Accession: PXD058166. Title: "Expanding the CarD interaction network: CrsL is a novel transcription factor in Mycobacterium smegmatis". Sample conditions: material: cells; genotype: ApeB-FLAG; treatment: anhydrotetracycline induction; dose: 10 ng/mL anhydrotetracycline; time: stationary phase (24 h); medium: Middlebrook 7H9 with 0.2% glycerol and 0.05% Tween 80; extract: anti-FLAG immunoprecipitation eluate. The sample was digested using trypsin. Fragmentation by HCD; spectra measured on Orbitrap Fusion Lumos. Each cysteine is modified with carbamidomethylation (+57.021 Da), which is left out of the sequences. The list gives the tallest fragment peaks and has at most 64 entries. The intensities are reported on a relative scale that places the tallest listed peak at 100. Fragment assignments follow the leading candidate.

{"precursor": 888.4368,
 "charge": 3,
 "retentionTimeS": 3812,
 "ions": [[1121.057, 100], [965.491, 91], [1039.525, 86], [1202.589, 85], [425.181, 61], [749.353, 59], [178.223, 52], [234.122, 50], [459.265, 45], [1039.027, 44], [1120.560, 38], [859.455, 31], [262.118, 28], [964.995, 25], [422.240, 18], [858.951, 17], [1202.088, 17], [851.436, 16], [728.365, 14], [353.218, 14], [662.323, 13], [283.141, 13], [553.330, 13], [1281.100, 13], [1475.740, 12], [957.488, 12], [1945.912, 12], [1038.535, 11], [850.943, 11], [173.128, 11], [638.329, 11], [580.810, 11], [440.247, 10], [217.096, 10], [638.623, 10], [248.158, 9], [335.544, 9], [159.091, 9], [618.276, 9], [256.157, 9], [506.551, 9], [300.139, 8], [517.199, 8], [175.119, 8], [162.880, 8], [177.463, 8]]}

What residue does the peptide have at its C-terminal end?
R, arginine.

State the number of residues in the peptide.
Its length is 22 residues.

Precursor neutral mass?
In daltons, 2662.289, from (m/z − 1.00728) × 3.

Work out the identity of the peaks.
175.119 is y(1)+ +R, 459.265 is y(4)+ +GNL, 728.365 is y(7)+ +GPD, 580.810 is y(10)++ +RYI, 638.329 is y(11)++ +D, 1475.740 is y(13)+ +SI, 858.951 is y(15)++ +QL, 964.995 is y(17)++ +PD, 1038.535 is y(18)++ +F, 262.118 is b(2)+ +NF, 425.181 is b(3)+ +Y, 234.122 is a(2)+, 859.455 is y(15)++ 13C

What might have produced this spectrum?
NFYYFPDQLSIDRYIGPDGNLR (99%)